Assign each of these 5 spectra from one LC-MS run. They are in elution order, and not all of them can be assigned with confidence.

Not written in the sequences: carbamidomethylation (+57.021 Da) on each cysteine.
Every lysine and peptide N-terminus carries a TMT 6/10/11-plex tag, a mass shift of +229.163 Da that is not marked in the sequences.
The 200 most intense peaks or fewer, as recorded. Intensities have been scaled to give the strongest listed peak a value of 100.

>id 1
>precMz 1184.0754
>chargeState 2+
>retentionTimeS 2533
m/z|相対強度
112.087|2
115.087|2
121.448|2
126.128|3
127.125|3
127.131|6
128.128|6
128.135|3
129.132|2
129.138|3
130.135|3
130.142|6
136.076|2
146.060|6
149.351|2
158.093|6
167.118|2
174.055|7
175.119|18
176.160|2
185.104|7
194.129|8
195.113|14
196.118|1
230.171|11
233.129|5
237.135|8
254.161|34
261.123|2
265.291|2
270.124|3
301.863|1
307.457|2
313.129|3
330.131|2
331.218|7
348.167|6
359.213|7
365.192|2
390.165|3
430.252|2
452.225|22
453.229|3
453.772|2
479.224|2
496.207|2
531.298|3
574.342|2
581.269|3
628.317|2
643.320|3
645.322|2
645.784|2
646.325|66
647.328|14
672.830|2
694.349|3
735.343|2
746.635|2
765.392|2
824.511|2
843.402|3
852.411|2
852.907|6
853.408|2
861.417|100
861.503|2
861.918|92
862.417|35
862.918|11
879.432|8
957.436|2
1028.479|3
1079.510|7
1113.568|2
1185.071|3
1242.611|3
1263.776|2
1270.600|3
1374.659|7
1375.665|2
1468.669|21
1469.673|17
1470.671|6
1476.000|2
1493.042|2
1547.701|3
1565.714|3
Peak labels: y(1) 175.12, y(2) 365.19, y(3) 452.23, y(4) 581.27, y(5) 694.35, y(6) 765.39, y(7) 879.43, y(9) 1079.51, y(12) 1468.67, y(14)^2 861.42, b(1) 359.21, b(2) 430.25, b(3) 531.30, b(4) 646.33, y(1)-NH3 158.09, y(2)-NH3 348.17, y(14)-H2O^2 852.41, y(14)-NH3^2 852.91, b(4)-H2O 628.32, a(1) 331.22, internal PY-CO 233.13, internal PR 254.16, internal PY 261.12, internal EAE 330.13, internal PYE 390.17, internal PRPYE 643.32, Imm-R-NH3 112.09, Imm-Y 136.08, intact tag 230.17, tag reporter 126.13, tag reporter 127.13, tag reporter 127.13, tag reporter 128.13, tag reporter 128.14, tag reporter 129.13, tag reporter 129.14, tag reporter 130.14, tag reporter 130.14, y(3) 13C 453.23, b(4) 13C 647.33, y(14)-NH3^2 13C 853.41, y(14)^2 13C 861.92, y(14)^2 13C2 862.42, y(14)^2 13C3 862.92, y(12) 13C 1469.67, y(12) 13C2 1470.67
Suggested sequence: EATDPRPYEAENAIESW[Trp->Kynurenin]R [90%]
PTMs: oxidation to kynurenine on W17 | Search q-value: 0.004 | From protein: F-actin-capping protein subunit alpha-2 (Capza2, P47754) | Protein positions: 104-121 | Species: Mus musculus | Neutral mass: 2366.136 Da

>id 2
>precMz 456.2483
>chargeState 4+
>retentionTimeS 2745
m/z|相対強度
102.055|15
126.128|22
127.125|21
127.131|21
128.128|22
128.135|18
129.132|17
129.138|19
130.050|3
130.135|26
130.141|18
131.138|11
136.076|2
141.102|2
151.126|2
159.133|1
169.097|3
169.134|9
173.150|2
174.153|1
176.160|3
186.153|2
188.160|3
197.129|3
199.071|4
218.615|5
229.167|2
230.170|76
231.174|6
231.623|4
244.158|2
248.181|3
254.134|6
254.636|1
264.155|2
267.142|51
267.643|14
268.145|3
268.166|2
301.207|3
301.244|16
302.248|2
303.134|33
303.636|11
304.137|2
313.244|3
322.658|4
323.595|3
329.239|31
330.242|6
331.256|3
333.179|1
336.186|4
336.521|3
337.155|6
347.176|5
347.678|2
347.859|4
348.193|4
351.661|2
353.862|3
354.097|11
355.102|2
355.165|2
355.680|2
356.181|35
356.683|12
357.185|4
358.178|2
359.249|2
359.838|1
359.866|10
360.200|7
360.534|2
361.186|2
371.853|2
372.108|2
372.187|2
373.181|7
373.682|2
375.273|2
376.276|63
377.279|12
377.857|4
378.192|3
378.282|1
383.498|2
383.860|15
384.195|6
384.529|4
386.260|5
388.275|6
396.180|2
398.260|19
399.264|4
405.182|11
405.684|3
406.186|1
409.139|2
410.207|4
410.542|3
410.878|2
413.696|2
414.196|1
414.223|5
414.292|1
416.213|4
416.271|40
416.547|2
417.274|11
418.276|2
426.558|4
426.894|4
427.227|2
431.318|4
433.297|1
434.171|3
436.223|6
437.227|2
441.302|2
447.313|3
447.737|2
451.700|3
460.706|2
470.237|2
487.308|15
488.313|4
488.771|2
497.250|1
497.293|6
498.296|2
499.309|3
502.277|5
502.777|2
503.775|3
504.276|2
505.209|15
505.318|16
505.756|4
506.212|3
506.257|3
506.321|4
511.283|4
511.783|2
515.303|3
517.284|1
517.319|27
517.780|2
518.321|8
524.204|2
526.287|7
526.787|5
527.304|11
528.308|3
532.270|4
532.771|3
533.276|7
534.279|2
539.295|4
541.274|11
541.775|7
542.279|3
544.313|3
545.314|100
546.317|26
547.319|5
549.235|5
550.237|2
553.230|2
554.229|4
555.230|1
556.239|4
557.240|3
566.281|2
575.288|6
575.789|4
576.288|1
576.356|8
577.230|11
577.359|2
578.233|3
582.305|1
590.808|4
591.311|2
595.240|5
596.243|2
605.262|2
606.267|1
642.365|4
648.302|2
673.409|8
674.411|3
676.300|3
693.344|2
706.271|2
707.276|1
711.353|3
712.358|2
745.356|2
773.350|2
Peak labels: y(1) 376.28, y(2) 505.32, y(3) 576.36, y(4) 673.41, y(5)^2 413.70, y(6)^2 470.24, y(7)^2 505.76, y(8)^2 541.27, y(9)^2 590.81, b(1) 329.24, b(2) 416.27, b(3) 545.31, b(4) 642.37, y(1)-NH3 359.25, y(2)-H2O 487.31, y(2)-H2O^2 244.16, y(5)-NH3^2 405.18, y(8)-H2O^2 532.27, b(2)-H2O 398.26, b(3)-H2O 527.30, a(1) 301.24, a(2) 388.28, a(3) 517.32, internal PA-CO 141.10, internal PA 169.10, internal PV-CO 169.13, internal PV 197.13, internal PVA 268.17, internal AALD[Cation:Ca] 409.14, internal PVAALD[Cation:Ca] 605.26, Imm-E 102.06, intact tag 230.17, tag reporter 126.13, tag reporter 127.13, tag reporter 127.13, tag reporter 128.13, tag reporter 128.14, tag reporter 129.13, tag reporter 129.14, tag reporter 130.14, tag reporter 130.14, tag reporter 131.14, intact tag 13C 231.17, a(1) 13C 302.25, b(1) 13C 330.24, y(1) 13C 377.28, y(1) 13C2 378.28, b(2)-H2O 13C 399.26, y(5)-NH3^2 13C 405.68, y(5)-NH3^2 13C2 406.19, y(5)^2 13C 414.20, b(2) 13C 417.27, b(2) 13C2 418.28, y(2)-H2O 13C 488.31, y(7)^2 13C 506.26, a(3) 13C 518.32, b(3)-H2O 13C 528.31, y(8)-H2O^2 13C 532.77, y(8)^2 13C 541.78, y(8)^2 13C2 542.28, b(3) 13C 546.32, b(3) 13C2 547.32, y(3) 13C 577.36, y(9)^2 13C 591.31, internal PVAALD[Cation:Ca] 13C 606.27, y(4) 13C 674.41
Suggested sequence: VSEPVAALDPAEK with a calcium ion in place of two protons (+37.947 Da); the site is not settled [90%]
From protein: Myomesin-1 (Myom1, Q62234) | Protein positions: 578-590 | Species: Mus musculus | Neutral mass: 1820.964 Da

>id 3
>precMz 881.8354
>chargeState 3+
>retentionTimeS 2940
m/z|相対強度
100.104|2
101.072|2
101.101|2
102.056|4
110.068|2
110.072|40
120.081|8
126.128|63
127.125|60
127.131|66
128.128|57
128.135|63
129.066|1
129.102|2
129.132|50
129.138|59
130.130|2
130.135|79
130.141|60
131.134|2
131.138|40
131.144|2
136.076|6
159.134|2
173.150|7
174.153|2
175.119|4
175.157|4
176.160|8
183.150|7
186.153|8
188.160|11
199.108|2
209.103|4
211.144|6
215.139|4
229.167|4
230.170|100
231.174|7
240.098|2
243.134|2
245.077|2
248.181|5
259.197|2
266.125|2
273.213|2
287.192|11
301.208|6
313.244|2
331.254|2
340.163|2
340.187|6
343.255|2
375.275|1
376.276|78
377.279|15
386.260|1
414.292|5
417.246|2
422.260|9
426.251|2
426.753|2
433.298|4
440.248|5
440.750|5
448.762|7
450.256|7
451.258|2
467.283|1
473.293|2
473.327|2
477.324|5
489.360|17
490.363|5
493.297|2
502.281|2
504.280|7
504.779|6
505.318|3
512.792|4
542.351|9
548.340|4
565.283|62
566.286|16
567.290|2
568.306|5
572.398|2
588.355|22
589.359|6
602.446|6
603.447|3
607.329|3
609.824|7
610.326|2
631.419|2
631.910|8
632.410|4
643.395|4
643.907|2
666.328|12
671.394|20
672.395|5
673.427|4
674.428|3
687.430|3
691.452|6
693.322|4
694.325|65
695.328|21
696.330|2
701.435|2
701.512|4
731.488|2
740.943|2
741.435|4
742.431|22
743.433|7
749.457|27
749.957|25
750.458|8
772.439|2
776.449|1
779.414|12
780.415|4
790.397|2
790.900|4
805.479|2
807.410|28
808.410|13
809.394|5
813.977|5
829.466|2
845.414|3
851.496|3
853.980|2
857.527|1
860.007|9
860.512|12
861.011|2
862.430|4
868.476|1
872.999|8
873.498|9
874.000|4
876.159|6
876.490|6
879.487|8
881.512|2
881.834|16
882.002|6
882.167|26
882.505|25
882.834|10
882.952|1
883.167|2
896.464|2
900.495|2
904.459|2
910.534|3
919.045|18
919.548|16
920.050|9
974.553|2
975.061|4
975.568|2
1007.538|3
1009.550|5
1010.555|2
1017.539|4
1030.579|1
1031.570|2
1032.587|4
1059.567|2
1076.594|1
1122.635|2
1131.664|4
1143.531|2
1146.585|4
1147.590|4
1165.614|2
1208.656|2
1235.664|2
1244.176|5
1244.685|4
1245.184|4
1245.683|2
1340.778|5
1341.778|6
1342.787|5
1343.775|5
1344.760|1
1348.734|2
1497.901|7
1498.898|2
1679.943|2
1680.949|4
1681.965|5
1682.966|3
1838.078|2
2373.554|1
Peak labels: y(1) 376.28, y(2) 489.36, y(3) 602.45, y(4) 731.49, y(7)^2 643.91, y(9) 1497.90, y(9)^2 749.46, y(10)^2 813.98, y(12)^2 919.05, b(1) 287.19, b(2) 450.26, b(3) 565.28, b(4) 694.33, b(5) 807.41, b(6) 904.46, b(7) 1017.54, b(8) 1146.59, y(9)-NH3^2 740.94, y(12)-NH3^2 910.53, a(1) 259.20, a(2) 422.26, a(4) 666.33, a(5) 779.41, parent-NH3^3 876.16, parent^3 881.83, internal EIP 340.19, internal KTE 588.36, internal PND[Dehydrated]KTE 896.46, Imm-E 102.06, Imm-Y 136.08, intact tag 230.17, tag reporter 126.13, tag reporter 127.13, tag reporter 127.13, tag reporter 128.13, tag reporter 128.14, tag reporter 129.13, tag reporter 129.14, tag reporter 130.13, tag reporter 130.14, tag reporter 130.14, tag reporter 131.13, tag reporter 131.14, tag reporter 131.14, intact tag 13C 231.17, y(1) 13C 377.28, b(2) 13C 451.26, y(2) 13C 490.36, b(3) 13C 566.29, b(3) 13C2 567.29, internal KTE 13C 589.36, y(3) 13C 603.45, b(4) 13C 695.33, b(4) 13C2 696.33, y(9)^2 13C 749.96, y(9)^2 13C2 750.46, a(5) 13C 780.42, b(5) 13C 808.41, parent-NH3^3 13C 876.49, parent^3 13C 882.17, parent^3 13C2 882.51, parent^3 13C3 882.83, y(12)^2 13C 919.55, y(12)^2 13C2 920.05, b(8) 13C 1147.59, y(9) 13C 1498.90
Suggested sequence: GYDEIPLEPND[Dehydrated]KTEILK [65%]; alternatively GYDEIPLEPNDKT[Dehydrated]EILK [10%]; alternatively GYDEIPLEPNDKTE[Dehydrated]ILK [10%]; alternatively other [15%]
Positional isomers that this scan does not fully resolve.
From protein: Titin (Ttn, A2ASS6) | Protein positions: 13130-13146 | Species: Mus musculus | Neutral mass: 2642.484 Da

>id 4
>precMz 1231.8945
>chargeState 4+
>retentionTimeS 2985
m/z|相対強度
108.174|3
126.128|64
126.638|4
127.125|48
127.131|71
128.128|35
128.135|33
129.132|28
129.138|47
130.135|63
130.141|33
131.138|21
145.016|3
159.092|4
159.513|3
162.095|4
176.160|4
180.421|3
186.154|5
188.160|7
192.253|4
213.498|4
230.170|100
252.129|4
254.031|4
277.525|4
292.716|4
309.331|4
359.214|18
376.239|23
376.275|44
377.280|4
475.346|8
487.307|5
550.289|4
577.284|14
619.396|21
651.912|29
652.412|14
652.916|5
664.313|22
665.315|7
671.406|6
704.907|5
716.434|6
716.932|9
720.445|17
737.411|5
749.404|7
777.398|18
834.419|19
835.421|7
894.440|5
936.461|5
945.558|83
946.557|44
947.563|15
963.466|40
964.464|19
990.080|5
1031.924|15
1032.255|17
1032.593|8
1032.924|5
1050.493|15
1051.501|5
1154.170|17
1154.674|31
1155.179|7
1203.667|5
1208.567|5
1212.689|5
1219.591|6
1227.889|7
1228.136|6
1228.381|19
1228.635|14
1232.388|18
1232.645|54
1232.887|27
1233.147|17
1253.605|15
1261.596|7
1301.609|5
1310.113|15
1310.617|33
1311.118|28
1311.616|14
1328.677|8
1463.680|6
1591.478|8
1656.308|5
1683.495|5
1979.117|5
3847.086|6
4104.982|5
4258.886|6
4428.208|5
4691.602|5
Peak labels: y(1) 376.28, y(2) 475.35, y(4) 619.40, y(5) 720.45, y(7) 945.56, y(8)^2 651.91, y(9)^2 716.43, y(14)^2 990.08, y(17)^2 1154.17, b(1) 359.21, b(2) 577.28, b(3) 664.31, b(4) 777.40, b(5) 834.42, b(6) 963.47, b(7) 1050.49, b(18)-NH3^2 1208.57, a(4) 749.40, internal EK 487.31, internal KQNA 671.41, Imm-W 159.09, intact tag 230.17, tag reporter 126.13, tag reporter 127.13, tag reporter 127.13, tag reporter 128.13, tag reporter 128.14, tag reporter 129.13, tag reporter 129.14, tag reporter 130.14, tag reporter 130.14, tag reporter 131.14, y(1) 13C 377.28, y(8)^2 13C 652.41, y(8)^2 13C2 652.92, b(3) 13C 665.32, y(9)^2 13C 716.93, b(5) 13C 835.42, y(7) 13C 946.56, y(7) 13C2 947.56, b(6) 13C 964.46, b(7) 13C 1051.50, y(17)^2 13C 1154.67, y(17)^2 13C2 1155.18
Suggested sequence: EW[Dioxidation]SLGESPAGGEEQDKQNANSQLSTLFVEKPQTGSVK [40%]; alternatively other [60%]
Neutral mass: 4923.549 Da

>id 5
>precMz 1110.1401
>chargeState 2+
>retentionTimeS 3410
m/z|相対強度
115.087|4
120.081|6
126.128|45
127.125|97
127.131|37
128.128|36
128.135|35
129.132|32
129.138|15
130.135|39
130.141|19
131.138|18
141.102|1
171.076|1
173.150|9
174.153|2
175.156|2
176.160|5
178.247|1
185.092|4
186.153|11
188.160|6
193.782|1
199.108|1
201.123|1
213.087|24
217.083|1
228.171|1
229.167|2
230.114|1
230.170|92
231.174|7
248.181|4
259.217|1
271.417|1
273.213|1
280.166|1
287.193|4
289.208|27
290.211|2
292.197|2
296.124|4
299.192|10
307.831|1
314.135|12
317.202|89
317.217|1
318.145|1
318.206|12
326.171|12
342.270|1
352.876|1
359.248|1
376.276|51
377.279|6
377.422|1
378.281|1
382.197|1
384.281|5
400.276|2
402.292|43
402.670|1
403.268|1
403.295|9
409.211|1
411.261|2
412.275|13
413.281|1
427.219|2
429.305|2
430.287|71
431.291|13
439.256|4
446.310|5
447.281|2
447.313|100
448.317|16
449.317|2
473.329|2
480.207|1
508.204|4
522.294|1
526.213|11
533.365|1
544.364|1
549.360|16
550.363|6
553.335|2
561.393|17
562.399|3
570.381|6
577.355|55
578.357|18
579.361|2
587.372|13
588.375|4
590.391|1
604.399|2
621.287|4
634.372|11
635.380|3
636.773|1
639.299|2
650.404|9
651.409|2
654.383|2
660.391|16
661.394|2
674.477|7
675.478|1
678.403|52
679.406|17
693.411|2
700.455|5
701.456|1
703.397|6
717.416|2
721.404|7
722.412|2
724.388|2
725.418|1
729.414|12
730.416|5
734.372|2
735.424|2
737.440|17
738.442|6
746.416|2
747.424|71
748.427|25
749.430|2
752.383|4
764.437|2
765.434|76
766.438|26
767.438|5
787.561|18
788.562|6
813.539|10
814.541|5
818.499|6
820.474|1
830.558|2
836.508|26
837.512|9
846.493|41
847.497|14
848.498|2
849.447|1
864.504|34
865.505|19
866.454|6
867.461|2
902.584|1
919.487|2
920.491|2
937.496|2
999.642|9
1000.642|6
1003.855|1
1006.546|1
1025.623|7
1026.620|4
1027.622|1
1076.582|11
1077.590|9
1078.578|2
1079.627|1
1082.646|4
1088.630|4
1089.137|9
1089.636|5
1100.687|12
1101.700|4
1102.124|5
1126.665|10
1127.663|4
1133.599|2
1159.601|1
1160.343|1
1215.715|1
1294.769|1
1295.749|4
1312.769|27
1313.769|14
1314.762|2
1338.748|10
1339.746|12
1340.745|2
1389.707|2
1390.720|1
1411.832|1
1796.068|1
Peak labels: y(1) 376.28, y(2) 447.31, b(1) 317.20, b(2) 430.29, b(3) 577.36, b(4) 678.40, b(5) 765.43, b(6) 864.50, b(8) 1076.58, b(11) 1389.71, y(1)-NH3 359.25, y(2)-H2O 429.31, b(2)-H2O 412.28, b(4)-H2O 660.39, b(5)-H2O 747.42, b(6)-H2O 846.49, a(1) 289.21, a(2) 402.29, a(3) 549.36, a(4) 650.40, a(5) 737.44, a(6) 836.51, internal PD-CO 185.09, internal TP 199.11, internal PD 213.09, internal DT 217.08, internal PDT-H2O 296.12, internal PDT 314.14, internal PDL 326.17, internal TPDL 427.22, internal PDLL 439.26, internal PDTPD 526.21, internal PDTPDL 639.30, Imm-F 120.08, intact tag 230.17, tag reporter 126.13, tag reporter 127.13, tag reporter 127.13, tag reporter 128.13, tag reporter 128.14, tag reporter 129.13, tag reporter 129.14, tag reporter 130.14, tag reporter 130.14, tag reporter 131.14, intact tag 13C 231.17, a(1) 13C 290.21, b(1) 13C 318.21, y(1) 13C 377.28, y(1) 13C2 378.28, a(2) 13C 403.30, b(2)-H2O 13C 413.28, b(2) 13C 431.29, y(2) 13C 448.32, y(2) 13C2 449.32, a(3) 13C 550.36, b(3) 13C 578.36, b(3) 13C2 579.36, a(4) 13C 651.41, b(4)-H2O 13C 661.39, b(4) 13C 679.41, a(5) 13C 738.44, b(5)-H2O 13C 748.43, b(5)-H2O 13C2 749.43, b(5) 13C 766.44, b(5) 13C2 767.44, a(6) 13C 837.51, b(6)-H2O 13C 847.50, b(6)-H2O 13C2 848.50, b(6) 13C 865.51, b(8) 13C 1077.59, b(11) 13C 1390.72
Suggested sequence: SIFTSVPDTPDLLRAK isolated at M+1 [90%]
PTMs: only the fixed ones | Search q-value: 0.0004 | From protein: Nebulin (Neb, A0A571BF58) | Protein positions: 5894-5909 | Species: Mus musculus | Neutral mass: 2218.266 Da (M+1 peak)

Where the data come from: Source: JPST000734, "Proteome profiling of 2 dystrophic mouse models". The sample comes from Mus musculus. Conditions of this sample: strain: C57BL/6 background; material: tibialis anterior muscle; health: mixed: healthy and Duchenne muscular dystrophy models; time: 80 weeks of age; multiplexed genotypes: wild type, mdx, mdx52 (3 mice each); fraction: IEF fraction 29. The proteins were cleaved with trypsin. MS2 spectra: HCD, acquired on Q Exactive.